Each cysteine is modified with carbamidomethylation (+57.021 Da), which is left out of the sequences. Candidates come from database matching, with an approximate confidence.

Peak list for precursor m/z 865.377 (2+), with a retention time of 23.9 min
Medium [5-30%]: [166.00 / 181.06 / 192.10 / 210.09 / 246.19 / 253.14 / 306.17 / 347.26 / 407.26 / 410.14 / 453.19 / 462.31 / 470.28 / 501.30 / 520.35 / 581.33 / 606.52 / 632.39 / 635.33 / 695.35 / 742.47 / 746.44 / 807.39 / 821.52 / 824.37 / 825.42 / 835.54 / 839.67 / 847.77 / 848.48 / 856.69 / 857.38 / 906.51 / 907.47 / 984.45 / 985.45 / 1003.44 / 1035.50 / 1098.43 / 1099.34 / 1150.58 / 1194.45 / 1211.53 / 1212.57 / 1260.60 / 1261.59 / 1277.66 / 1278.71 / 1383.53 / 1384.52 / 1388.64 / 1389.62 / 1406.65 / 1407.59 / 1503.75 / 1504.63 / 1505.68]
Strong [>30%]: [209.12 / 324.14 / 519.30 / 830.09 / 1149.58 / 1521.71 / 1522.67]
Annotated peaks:
* 246.19 = y2+
* 347.26 = y3+
* 462.31 = y4+
* 519.30 = y5+
* 632.39 = y6+
* 746.44 = y7+
* 906.51 = y8+
* 1035.50 = y9+
* 1149.58 = y10+
* 1277.66 = y11+
* 1406.65 = y12+
* 1521.71 = y13+
* 830.09 = y14++
* 209.12 = b2+
* 324.14 = b3+
* 453.19 = b4+
* 581.33 = b5+
* 695.35 = b6+
* 824.37 = b7+
* 984.45 = b8+
* 1098.43 = b9+
* 1211.53 = b10+
* 606.52 = b10++
* 1383.53 = b12+
* 501.30 = y5-H2O+
* 1260.60 = y11-NH3+
* 1388.64 = y12-H2O+
* 1389.62 = y12-NH3+
* 1504.63 = y13-NH3+
* 306.17 = b3-H2O+
* 807.39 = b7-NH3+
* 1194.45 = b10-NH3+
* 181.06 = a2+
* 856.69 = p-H2O++
* 520.35 = y5+ 13C
* 825.42 = b7+ 13C
* 907.47 = y8+ 13C
* 985.45 = b8+ 13C
* 1099.34 = b9+ 13C
* 1150.58 = y10+ 13C
* 1212.57 = b10+ 13C
* 1261.59 = y11-NH3+ 13C
* 1278.71 = y11+ 13C
* 1384.52 = b12+ 13C
* 1407.59 = y12+ 13C
* 1505.68 = y13-NH3+ 13C
* 1522.67 = y13+ 13C
Call: AHDEQNECNIGDTVK, high, 99%
PTMs: only the fixed ones
Monoisotopic mass: 1728.7373 Da
Cleavages seen: 13 of 14
Residues whose order the peaks leave open: V14-K15

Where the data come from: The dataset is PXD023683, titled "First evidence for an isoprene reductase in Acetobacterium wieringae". Experimental condition: organism: enrichment culture (Acetobacterium wieringae and Comamonas sp.); material: cells; medium: H2/bicarbonate minimal medium; treatment: isoprene; time: 10 days. Protease for the digest: trypsin. The fragmentation method was HCD, and the measurements were made on Orbitrap Fusion Lumos. MS2 resolution: low (0.5 m/z tolerance).